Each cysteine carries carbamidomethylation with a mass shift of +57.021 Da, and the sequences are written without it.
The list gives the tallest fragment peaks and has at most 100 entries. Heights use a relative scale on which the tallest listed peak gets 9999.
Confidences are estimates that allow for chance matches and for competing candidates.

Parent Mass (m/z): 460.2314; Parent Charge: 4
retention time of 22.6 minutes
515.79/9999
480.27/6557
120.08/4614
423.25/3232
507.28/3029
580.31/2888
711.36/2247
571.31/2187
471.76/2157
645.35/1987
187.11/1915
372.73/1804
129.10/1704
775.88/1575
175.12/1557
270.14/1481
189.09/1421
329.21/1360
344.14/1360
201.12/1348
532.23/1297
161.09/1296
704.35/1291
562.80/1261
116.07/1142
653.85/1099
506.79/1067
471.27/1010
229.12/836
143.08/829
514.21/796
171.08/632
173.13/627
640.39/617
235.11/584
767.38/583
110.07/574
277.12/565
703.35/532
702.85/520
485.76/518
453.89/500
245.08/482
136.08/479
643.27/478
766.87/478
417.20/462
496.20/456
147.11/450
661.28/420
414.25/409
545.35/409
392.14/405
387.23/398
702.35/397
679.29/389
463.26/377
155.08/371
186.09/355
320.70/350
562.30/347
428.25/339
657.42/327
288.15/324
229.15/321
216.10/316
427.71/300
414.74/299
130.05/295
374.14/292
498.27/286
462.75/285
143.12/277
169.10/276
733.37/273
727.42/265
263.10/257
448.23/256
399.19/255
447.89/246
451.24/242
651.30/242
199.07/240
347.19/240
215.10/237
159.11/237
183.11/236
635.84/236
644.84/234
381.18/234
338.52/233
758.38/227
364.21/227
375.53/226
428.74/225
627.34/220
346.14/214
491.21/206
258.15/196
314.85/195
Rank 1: STVEDFEANTSPTKRR
Confidence in the match: very high, 99%
Modified residues: none
Chemical formula: C76H124N24O29
Precursor error: -0.1 ppm
Backbone bonds with an ion: 11 of 15
Neutral mass: 1836.896 Da
Order not fixed by the main ion series: S1-T2, P12-R15
Ions assigned:
ion	m/z
y9²⁺	515.79
y8²⁺	480.27
immonium F	120.08
y7²⁺	423.25
y9-NH3²⁺	507.28
y10²⁺	580.31
y12²⁺	711.36
y10-H2O²⁺	571.31
y8-NH3²⁺	471.76
y6²⁺	372.73
y13²⁺	775.88
y1	175.12
b3-H2O	270.14
b2	189.09
y5²⁺	329.21
internal VED	344.14
internal TV	201.12
b5	532.23
a2	161.09
y11²⁺	653.85
y9-H2O²⁺	506.79
y8-H2O²⁺	471.27
internal VE	229.12
b5-H2O	514.21
b2-H2O	171.08
internal TV-CO	173.13
y5-NH3	640.39
internal DF-CO	235.11
y13-NH3²⁺	767.38
internal FE	277.12
y12-NH3²⁺ iso1	703.35
y12-NH3²⁺	702.85
internal ED	245.08
y13-H2O²⁺	766.87
b4	417.20
b6-H2O	661.28
y7-H2O²⁺	414.25
internal EDF	392.14
y12-H2O²⁺	702.35
b6	679.29
internal AN	186.09
y5-NH3²⁺	320.70
y5	657.42
b3	288.15
internal NT	216.10
internal EDF-H2O	374.14
y6-NH3	727.42
internal DF	263.10
b4-H2O	399.19
a6	651.30
internal TV-H2O	183.11
y11-H2O²⁺	644.84
y6-NH3²⁺	364.21
internal VEDF	491.21

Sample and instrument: The sample: run type: standard. Tandem mass spectra were obtained by HCD. Source: synthetic peptides.